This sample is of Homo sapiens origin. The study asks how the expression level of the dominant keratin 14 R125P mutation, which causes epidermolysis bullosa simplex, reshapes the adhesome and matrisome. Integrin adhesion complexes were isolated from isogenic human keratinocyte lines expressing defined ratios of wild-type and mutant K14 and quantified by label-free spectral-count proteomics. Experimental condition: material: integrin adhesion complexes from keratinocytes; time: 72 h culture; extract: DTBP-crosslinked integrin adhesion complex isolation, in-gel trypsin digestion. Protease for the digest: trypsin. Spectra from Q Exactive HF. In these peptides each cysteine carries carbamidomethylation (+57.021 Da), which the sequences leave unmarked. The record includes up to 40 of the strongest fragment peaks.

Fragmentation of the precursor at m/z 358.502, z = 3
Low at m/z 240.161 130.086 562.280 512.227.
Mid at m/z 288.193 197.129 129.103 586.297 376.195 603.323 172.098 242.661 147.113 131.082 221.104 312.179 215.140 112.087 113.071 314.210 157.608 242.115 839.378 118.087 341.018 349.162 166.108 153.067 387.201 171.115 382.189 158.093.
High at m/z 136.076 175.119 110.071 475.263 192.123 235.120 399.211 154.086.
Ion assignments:
175.119,y1
312.179,y2
399.211,y3
562.280,y4
839.378,y6
235.120,b2
349.162,b3
512.227,b4
158.093,y1-NH3
382.189,y3-NH3
110.071,immonium H
112.087,immonium R-NH3
136.076,immonium Y
Putative peptide: PHNYYSHR
Assignment confidence: very strong, 99%
Modifications: none | Cleavages seen: 6 of 7 | Protein match: Laminin subunit beta-3 (LAMB3, Q13751) | Protein positions: 74-81 | Organism: Homo sapiens | Cleavage: one end was not made by the enzyme | Order not fixed by the main ion series: P1-H2